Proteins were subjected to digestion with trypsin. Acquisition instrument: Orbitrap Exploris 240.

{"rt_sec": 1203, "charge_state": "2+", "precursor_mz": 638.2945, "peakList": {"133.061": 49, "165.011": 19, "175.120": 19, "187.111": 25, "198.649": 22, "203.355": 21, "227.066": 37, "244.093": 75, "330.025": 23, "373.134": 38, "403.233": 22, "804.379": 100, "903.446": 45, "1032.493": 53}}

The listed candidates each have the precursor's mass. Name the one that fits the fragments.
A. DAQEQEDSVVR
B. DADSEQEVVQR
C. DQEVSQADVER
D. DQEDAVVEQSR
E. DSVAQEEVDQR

DQEVSQADVER, option C.

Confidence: almost certain, 99%
Identified fragments: 175.120 (y1 +R), 403.233 (y3 +VE), 804.379 (y7), 903.446 (y8 +V), 1032.493 (y9 +E), 244.093 (b2 +DQ), 373.134 (b3 +E), 227.066 (b2-NH3)